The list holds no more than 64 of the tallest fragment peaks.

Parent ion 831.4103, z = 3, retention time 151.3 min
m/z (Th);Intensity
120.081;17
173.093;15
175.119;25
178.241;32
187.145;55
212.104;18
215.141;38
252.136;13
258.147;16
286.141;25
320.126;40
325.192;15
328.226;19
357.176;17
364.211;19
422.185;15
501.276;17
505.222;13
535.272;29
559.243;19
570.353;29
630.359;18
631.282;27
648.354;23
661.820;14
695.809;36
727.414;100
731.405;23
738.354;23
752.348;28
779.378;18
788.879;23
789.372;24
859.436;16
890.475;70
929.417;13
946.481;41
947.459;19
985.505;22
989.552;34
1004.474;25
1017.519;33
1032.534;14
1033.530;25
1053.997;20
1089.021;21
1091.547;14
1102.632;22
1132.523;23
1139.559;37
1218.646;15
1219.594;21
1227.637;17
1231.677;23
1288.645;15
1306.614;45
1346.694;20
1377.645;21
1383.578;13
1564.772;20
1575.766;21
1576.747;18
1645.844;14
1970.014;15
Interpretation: TLTAVHDAWLDELVYPAEVVGR plus a calcium ion in place of two protons (+37.947 Da), site not determined (fairly high, 90%)
From protein: Small ribosomal subunit protein eS7 (rps-7, Q23312)
Protein positions: 121-142
Taxon: Caenorhabditis elegans
Peaks accounted for:
  175.12 y1
  630.36 y6
  727.41 y7
  364.21 y7++
  890.48 y8
  989.55 y9
  1102.63 y10
  1231.68 y11
  1346.69 y12
  1645.84 y14
  1089.02 y19++
  1139.56 y20++
  215.14 b2
  631.28 b11++
  695.81 b12++
  752.35 b13++
  187.15 a2

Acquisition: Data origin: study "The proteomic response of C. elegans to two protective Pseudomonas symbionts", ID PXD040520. This sample is of Caenorhabditis elegans origin. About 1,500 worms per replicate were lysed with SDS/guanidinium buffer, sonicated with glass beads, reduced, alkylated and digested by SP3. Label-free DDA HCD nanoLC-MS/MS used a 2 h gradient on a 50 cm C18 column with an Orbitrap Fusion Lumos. Experimental condition: material: whole body; genotype: wild type; treatment: Pseudomonas lurida MYb11; time: 12 h post L4 (young adult); medium: peptone-free medium plates. Protease: trypsin. The instrument in this experiment was Orbitrap Fusion Lumos; ions were fragmented by HCD.